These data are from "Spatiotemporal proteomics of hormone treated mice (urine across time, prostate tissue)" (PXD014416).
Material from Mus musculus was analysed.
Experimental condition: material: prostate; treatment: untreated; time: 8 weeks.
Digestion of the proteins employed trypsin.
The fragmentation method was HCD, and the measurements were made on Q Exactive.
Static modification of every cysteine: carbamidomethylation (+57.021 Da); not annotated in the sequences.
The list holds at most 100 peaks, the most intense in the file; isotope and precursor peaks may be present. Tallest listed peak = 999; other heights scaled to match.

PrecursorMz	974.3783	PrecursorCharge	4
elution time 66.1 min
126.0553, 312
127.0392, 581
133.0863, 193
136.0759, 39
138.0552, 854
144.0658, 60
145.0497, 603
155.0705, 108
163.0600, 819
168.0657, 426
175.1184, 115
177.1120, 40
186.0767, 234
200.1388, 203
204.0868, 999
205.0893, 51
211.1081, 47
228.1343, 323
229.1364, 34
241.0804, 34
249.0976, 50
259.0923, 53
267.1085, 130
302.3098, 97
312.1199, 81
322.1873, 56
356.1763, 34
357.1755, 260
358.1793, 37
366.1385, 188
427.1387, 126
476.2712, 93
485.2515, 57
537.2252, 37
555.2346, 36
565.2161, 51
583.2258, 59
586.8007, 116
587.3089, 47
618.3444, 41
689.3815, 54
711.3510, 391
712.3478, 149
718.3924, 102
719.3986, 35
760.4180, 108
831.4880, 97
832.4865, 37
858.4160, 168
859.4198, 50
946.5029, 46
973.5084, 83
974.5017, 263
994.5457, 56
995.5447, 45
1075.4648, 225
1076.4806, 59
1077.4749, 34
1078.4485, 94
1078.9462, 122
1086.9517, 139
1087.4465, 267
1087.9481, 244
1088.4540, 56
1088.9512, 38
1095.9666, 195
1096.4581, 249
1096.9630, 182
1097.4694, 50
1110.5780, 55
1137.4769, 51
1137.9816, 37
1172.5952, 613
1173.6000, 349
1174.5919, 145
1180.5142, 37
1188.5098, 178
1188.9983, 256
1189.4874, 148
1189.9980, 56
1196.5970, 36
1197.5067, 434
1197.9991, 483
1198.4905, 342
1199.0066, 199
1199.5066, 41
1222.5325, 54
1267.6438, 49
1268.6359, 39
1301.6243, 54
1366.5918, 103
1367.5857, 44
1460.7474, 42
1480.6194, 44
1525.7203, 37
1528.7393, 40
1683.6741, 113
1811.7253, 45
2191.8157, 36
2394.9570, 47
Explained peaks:
* 136.0759 = imm Y
* 138.0552 = HexNAc fragment oxonium
* 144.0658 = HexNAc fragment oxonium
* 168.0657 = HexNAc-2H2O oxonium
* 175.1184 = y(1)
* 186.0767 = HexNAc-H2O oxonium
* 200.1388 = internal-VQ-CO
* 204.0868 = HexNAc oxonium
* 205.0893 = HexNAc oxonium M+1
* 228.1343 = internal-VQ
* 229.1364 = internal-VQ M+1
* 249.0976 = b(2)-H2O
* 267.1085 = b(2)
* 322.1873 = y(2)
* 356.1763 = y(5) 2+
* 366.1385 = HexHexNAc oxonium
* 427.1387 = b(3)
* 485.2515 = y(3)
* 555.2346 = a(5)
* 565.2161 = b(5)-H2O
* 583.2258 = b(5)
* 711.3510 = y(5)
* 712.3478 = y(5) M+1
* 858.4160 = y(6)
* 859.4198 = y(6) M+1
* 1075.4648 = y(8)
* 1095.9666 = Y0 2+
* 1197.5067 = Y1 2+
* 1197.9991 = Y1 2+ M+1
* 1198.4905 = Y1 2+ M+2
* 1222.5325 = y(9)
* 1366.5918 = y(11)
* 1367.5857 = y(11) M+1
* 1480.6194 = y(12)
Best candidate: EHCGVQN[+1702.5813]GSFGCFPEYFR picked at isotope +1 (probable, 90%)
Modified residues: an N-glycan of composition HexNAc2Hex8 on N7
Molecular formula: C160H237N29O79S2
Calculated monoisotopic mass: 3892.4861 Da
Intensity explained: 44%
Backbone bonds with an ion: 12 of 17
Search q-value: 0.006
Source protein: Mucin-2 (Fcgbpl1, E9PVG8)
Protein positions: 429-446
Taxon: Mus musculus
Neutral mass: 3893.484 Da (M+1 peak)
Order not shown by the fragments: E1-H2, G4-V5, G8-S9, G11-C12, P14-E15